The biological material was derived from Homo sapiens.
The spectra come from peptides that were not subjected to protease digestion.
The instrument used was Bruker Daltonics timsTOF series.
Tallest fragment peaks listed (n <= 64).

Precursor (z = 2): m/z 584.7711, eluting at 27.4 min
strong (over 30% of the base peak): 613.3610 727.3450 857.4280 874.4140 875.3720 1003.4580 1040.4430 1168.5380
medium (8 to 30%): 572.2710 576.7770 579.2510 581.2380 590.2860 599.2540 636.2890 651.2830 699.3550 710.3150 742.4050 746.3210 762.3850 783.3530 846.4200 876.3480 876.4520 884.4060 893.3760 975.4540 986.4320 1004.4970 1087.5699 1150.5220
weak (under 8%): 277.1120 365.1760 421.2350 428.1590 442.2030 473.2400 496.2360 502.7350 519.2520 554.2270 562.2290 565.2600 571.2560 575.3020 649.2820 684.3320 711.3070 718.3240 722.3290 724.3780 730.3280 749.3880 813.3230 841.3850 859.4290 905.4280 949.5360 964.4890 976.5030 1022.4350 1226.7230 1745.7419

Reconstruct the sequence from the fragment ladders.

For precursor m/z 584.7711 and charge 2+: neutral mass 1167.528 Da.

y series read C-terminus first; origin at water plus a proton (19.018):
y? 579.2510: +560.2332 = a gap of unknown composition
y? 893.3760: +314.1250 = possibly Q + W
y? 1040.4430: +147.0670 = F
What remains between the final y ion and the whole peptide (MH+)? 128.09 = K

b ladder, read from the N-terminal end, beginning with a proton (1.007):
b? 519.2520: +518.2447 = a gap of unknown composition
b? 590.2860: +71.0340 = A
b? 727.3450: +137.0590 = H
b? 874.4140: +147.0690 = F
b? 1003.4580: +129.0440 = E
How far from the last b ion to MH+ minus water? 147.07 = F

Given the precursor mass, the b ion at 519.2520 and the y ion at 893.3760 break bonds that are 243.09 apart: possibly D + Q, or E + N, or G + W

The steps fix KF<243.09>AHFEF, where a mass stands for residues that they leave open.

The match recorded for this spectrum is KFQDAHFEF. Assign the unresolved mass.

- QD: calculated 243.086, observed 243.09
The whole peptide comes to 1167.535 Da, against 1167.528 measured.

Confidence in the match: near certain
Assigned peaks:
ion	m/z
precursor	1168.5380
b8	1003.4580
b6	727.3450
y8	1040.4430
y7-H2O	875.3720
b7	874.4140
y7	893.3760
b5	590.2860
b6-NH3	710.3150
b8-NH3	986.4320
a6	699.3550
a8	975.4540
b5-H2O	572.2710
y4	579.2510
a7	846.4200
y7-NH3	876.3480
b4	519.2520
b6-NH3 iso1	711.3070
y2-H2O	277.1120
y8-H2O	1022.4350